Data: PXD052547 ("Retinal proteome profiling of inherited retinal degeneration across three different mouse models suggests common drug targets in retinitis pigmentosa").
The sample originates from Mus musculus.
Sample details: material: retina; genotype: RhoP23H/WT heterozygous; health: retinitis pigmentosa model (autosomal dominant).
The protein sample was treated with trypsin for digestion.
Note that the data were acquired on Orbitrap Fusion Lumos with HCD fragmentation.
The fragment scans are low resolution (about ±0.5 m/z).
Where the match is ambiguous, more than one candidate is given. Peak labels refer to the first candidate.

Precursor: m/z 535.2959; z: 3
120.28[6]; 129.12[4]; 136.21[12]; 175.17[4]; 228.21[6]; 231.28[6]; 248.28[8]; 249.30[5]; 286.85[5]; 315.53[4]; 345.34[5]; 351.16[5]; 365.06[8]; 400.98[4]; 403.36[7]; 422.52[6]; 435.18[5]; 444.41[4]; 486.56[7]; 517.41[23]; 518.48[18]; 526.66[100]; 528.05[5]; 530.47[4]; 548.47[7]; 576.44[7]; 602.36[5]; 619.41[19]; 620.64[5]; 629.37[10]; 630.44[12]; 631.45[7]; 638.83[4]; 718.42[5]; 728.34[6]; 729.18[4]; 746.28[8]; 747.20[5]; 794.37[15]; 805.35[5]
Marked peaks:
248.28 → y2
548.47 → y4
619.41 → y5
718.42 → y6
630.44 → y12^2+
345.34 → b4
444.41 → b5
629.37 → b7
728.34 → b8
129.12 → y1-H2O
602.36 → y5-NH3
228.21 → b3-H2O
Interpretation: TSGVVQGVASVAEK[Carbamyl]TK, probability 0.90
PTMs: carbamylation on K14; Calculated mass: 1602.8577 Da; Precursor mass error: +5.1 ppm; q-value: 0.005; Protein: Beta-synuclein (Sncb, Q91ZZ3); Observed mass: 1602.866 Da; Stretches of unproven order: T1-V4, Q6-G7, A9-S10, E13-K14, T15-K16